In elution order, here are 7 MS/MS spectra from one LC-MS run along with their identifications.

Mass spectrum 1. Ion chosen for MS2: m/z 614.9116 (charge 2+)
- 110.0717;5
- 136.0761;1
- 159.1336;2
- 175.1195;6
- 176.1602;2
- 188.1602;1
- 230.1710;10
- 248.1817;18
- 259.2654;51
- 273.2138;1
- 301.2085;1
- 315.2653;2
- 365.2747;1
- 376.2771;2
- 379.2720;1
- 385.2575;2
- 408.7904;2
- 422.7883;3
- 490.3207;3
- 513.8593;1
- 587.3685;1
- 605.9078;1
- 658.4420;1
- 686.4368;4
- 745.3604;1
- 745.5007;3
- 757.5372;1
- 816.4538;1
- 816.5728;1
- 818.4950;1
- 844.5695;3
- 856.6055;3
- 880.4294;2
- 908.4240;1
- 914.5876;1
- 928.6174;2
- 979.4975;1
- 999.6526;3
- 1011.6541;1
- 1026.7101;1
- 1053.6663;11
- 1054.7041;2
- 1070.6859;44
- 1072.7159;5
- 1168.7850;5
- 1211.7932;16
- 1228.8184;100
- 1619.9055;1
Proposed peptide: [+229.1629]-ASK[+229.1629]VPLR - 0.90
Elemental formula: C50[13C]8H103N13[15N]2O13 | Organism: Bacillus subtilis | Stretches of unproven order: S2-K3, P5-L6
Marked peaks:
- 175.1195: y1
- 385.2575: y3
- 928.6174: y6
- 301.2085: b1
- 745.5007: b3
- 844.5695: b4
- 422.7883: b4^2
- 1054.7041: b6
- 273.2138: a1
- 816.5728: a4
- 1026.7101: a6
- 605.9078: precursor-H2O^2
- 1228.8184: precursor
- 230.1710: tag ion

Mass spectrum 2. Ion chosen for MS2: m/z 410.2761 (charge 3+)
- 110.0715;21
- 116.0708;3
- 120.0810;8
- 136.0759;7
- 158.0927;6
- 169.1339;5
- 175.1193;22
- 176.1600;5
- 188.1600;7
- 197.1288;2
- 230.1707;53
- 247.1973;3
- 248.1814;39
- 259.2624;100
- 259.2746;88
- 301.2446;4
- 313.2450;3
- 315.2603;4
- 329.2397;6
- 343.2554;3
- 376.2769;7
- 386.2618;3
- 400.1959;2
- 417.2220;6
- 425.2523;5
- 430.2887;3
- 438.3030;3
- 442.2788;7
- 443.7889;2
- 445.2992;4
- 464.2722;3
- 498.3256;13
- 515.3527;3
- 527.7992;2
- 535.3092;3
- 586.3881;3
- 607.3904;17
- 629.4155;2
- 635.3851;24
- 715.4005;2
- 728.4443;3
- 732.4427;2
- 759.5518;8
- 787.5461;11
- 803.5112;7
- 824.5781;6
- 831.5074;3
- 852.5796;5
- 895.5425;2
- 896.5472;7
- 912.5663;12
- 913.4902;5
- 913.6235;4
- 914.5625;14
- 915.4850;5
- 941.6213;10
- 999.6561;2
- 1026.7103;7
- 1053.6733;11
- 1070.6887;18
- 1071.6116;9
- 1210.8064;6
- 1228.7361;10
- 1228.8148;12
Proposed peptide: [+229.1629]-ISK[+229.1629]PGLR - 0.90
Elemental formula: C50[13C]8H103N13[15N]2O13 | Organism: Bacillus subtilis | Stretches of unproven order: P4-G5
Marked peaks:
- 175.1193: y1
- 442.2788: y4
- 443.7889: y6^2
- 343.2554: b1
- 430.2887: b2
- 787.5461: b3
- 941.6213: b5
- 158.0927: y1-NH3
- 425.2523: y4-NH3
- 315.2603: a1
- 759.5518: a3
- 913.6235: a5
- 1228.8148: precursor
- 230.1707: tag ion

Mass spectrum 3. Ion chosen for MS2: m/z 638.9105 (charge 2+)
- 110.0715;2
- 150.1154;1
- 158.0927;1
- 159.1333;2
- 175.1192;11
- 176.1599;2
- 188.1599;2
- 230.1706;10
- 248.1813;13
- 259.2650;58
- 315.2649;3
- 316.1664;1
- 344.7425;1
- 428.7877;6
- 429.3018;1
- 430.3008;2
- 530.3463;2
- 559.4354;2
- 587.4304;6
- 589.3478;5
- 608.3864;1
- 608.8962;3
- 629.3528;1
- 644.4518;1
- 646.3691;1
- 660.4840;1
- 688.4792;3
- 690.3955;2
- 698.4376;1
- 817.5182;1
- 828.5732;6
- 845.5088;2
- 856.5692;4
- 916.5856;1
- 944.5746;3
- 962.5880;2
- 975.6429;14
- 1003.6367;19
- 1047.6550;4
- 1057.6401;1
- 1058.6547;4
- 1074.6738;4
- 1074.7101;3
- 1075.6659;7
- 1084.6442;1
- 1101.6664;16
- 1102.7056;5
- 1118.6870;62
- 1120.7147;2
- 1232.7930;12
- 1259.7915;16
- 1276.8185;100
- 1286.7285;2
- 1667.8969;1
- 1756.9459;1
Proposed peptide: [+229.1629]-K[+229.1629]TPAFVR - 0.90
Elemental formula: C54[13C]8H103N13[15N]2O13 | Organism: Bacillus subtilis | Stretches of unproven order: P3-A4
Marked peaks:
- 175.1192: y1
- 589.3478: y5
- 690.3955: y6
- 587.4304: b1
- 688.4792: b2
- 856.5692: b4
- 428.7877: b4^2
- 1003.6367: b5
- 1102.7056: b6
- 158.0927: y1-NH3
- 559.4354: a1
- 660.4840: a2
- 828.5732: a4
- 975.6429: a5
- 1074.7101: a6
- 1276.8185: precursor
- 230.1706: tag ion

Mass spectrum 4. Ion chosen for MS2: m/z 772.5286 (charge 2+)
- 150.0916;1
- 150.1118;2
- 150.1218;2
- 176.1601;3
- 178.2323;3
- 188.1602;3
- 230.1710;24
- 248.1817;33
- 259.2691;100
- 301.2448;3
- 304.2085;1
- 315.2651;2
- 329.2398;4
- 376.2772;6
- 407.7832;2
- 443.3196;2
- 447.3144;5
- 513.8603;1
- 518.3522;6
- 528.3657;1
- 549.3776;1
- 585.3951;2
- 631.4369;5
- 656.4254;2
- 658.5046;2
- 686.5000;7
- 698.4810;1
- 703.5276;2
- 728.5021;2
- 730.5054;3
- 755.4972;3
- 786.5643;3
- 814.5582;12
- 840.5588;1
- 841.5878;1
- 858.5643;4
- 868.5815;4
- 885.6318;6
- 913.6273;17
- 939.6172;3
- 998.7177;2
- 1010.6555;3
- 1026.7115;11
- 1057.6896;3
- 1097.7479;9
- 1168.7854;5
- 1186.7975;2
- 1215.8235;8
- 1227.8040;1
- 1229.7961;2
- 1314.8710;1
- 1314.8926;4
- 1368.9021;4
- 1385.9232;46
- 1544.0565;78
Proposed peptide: [+229.1629]-VK[+229.1629]QVIAAK[+229.1629] - 0.99
Elemental formula: C63[13C]12H133N14[15N]3O16 | Organism: Bacillus subtilis | Stretches of unproven order: none
Marked peaks:
- 376.2772: y1
- 447.3144: y2
- 518.3522: y3
- 631.4369: y4
- 730.5054: y5
- 858.5643: y6
- 1215.8235: y7
- 329.2398: b1
- 686.5000: b2
- 814.5582: b3
- 913.6273: b4
- 1026.7115: b5
- 513.8603: b5^2
- 1097.7479: b6
- 549.3776: b6^2
- 1168.7854: b7
- 301.2448: a1
- 658.5046: a2
- 786.5643: a3
- 885.6318: a4
- 998.7177: a5
- 1544.0565: precursor
- 585.3951: int K[+229.1629]QV
- 698.4810: int K[+229.1629]QVI
- 230.1710: tag ion

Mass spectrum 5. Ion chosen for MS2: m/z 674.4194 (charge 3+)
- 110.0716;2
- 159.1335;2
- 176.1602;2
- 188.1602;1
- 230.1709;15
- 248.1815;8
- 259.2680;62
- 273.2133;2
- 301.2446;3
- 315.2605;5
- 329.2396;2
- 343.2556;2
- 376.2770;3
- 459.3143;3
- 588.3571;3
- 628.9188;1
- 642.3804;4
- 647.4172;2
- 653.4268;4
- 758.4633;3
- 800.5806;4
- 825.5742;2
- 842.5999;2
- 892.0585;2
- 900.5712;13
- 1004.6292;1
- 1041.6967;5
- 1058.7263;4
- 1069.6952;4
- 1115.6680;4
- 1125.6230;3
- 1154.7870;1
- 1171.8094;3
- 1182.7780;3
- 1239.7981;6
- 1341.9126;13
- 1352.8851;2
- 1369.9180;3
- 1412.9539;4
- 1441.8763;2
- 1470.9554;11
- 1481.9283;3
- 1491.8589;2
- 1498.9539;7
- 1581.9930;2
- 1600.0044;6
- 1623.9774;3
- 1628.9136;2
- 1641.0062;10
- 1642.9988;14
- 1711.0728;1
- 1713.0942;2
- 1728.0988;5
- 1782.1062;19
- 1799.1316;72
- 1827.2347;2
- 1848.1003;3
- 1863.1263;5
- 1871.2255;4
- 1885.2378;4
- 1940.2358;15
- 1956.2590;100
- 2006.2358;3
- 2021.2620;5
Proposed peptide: [+229.1629]-VK[+229.1629]RPFLGIEM[+15.9949]K[+229.1629] - 0.90
Elemental formula: C85[13C]12H164N19[15N]3O21S | Organism: Bacillus subtilis | Stretches of unproven order: K2-R3, P4-G7
Marked peaks:
- 376.2770: y1
- 329.2396: b1
- 842.5999: b3
- 628.9188: b7^2
- 1369.9180: b8
- 1498.9539: b9
- 459.3143: y2-CH4SO
- 588.3571: y3-CH4SO
- 758.4633: y5-CH4SO
- 1115.6680: y8-CH4SO
- 825.5742: b3-NH3
- 1069.6952: b5-NH3
- 1182.7780: b6-NH3
- 1239.7981: b7-NH3
- 1352.8851: b8-NH3
- 1481.9283: b9-NH3
- 1581.9930: b10-CH4SO
- 301.2446: a1
- 1341.9126: a8
- 1470.9554: a9
- 2021.2620: precursor
- 230.1709: tag ion

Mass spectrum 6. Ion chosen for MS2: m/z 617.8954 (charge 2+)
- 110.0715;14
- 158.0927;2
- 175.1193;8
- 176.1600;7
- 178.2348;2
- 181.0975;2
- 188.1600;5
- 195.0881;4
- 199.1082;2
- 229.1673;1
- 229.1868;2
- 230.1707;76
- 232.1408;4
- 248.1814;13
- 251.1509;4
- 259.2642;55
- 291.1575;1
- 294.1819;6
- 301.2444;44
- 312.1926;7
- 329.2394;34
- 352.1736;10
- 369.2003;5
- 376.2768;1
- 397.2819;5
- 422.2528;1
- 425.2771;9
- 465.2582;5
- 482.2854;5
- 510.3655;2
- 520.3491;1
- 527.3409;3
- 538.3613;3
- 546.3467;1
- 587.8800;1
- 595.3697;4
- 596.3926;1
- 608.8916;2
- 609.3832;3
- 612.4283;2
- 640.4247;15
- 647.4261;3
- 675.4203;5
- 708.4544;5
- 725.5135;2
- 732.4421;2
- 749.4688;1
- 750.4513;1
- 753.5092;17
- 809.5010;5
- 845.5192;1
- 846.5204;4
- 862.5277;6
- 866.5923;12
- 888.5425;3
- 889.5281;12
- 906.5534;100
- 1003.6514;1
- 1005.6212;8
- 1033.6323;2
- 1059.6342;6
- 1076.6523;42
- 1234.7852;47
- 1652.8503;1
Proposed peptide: [+229.1629]-VPTLILHGR - 0.99
Elemental formula: C54[13C]4H100N15[15N]O13 | Organism: Bacillus subtilis | Stretches of unproven order: none
Marked peaks:
- 175.1193: y1
- 232.1408: y2
- 369.2003: y3
- 482.2854: y4
- 595.3697: y5
- 708.4544: y6
- 809.5010: y7
- 906.5534: y8
- 329.2394: b1
- 527.3409: b3
- 640.4247: b4
- 753.5092: b5
- 866.5923: b6
- 1003.6514: b7
- 158.0927: y1-NH3
- 352.1736: y3-NH3
- 465.2582: y4-NH3
- 888.5425: y8-H2O
- 889.5281: y8-NH3
- 301.2444: a1
- 612.4283: a4
- 725.5135: a5
- 608.8916: precursor-H2O^2
- 609.3832: precursor-NH3^2
- 1234.7852: precursor
- 181.0975: int PT-H2O
- 195.0881: int HG
- 199.1082: int PT
- 251.1509: int LH
- 294.1819: int PTL-H2O
- 312.1926: int PTL
- 425.2771: int PTLI
- 538.3613: int PTLIL
- 675.4203: int PTLILH
- 110.0715: Imm-H
- 230.1707: tag ion

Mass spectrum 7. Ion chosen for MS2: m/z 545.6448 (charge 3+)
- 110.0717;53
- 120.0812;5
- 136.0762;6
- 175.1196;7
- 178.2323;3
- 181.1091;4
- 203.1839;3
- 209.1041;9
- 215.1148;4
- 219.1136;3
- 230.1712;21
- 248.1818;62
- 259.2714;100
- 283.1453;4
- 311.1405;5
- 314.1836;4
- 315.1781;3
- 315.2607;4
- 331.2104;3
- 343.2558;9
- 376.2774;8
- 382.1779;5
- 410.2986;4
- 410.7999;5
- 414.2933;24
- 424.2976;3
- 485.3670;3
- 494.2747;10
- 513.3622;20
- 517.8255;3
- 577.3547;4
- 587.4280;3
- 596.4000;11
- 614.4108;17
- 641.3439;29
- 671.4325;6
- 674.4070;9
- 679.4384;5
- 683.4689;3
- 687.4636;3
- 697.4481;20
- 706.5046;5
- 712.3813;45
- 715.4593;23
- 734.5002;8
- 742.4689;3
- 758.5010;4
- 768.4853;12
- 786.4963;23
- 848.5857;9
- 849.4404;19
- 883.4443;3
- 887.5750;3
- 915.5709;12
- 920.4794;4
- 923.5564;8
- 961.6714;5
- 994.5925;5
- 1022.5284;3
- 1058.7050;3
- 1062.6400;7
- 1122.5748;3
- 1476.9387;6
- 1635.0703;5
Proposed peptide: [+229.1629]-IAVTTAHAFYVGR - 0.99
Elemental formula: C73[13C]4H120N19[15N]O19 | Organism: Bacillus subtilis | Stretches of unproven order: V11-G12
Marked peaks:
- 175.1196: y1
- 331.2104: y3
- 494.2747: y4
- 641.3439: y5
- 712.3813: y6
- 849.4404: y7
- 920.4794: y8
- 1122.5748: y10
- 343.2558: b1
- 414.2933: b2
- 513.3622: b3
- 614.4108: b4
- 715.4593: b5
- 786.4963: b6
- 923.5564: b7
- 994.5925: b8
- 215.1148: y2-NH3
- 314.1836: y3-NH3
- 596.4000: b4-H2O
- 697.4481: b5-H2O
- 768.4853: b6-H2O
- 315.2607: a1
- 485.3670: a3
- 687.4636: a5
- 758.5010: a6
- 181.1091: int AH-CO
- 209.1041: int AH
- 219.1136: int AF
- 283.1453: int FY-CO
- 311.1405: int FY
- 382.1779: int AFY
- 110.0717: Imm-H
- 120.0812: Imm-F
- 136.0762: Imm-Y
- 230.1712: tag ion

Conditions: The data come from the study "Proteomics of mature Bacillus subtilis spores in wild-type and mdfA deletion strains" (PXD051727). The biological material was derived from Bacillus subtilis PY79. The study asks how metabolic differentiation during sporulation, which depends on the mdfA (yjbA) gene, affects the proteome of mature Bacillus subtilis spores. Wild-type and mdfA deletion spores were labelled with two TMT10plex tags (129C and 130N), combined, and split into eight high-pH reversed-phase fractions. Sample conditions: strain: PY79; material: mature spores; extract: high pH reversed-phase peptide fraction; fraction: 8. The protease used was trypsin. MS used: Orbitrap Fusion.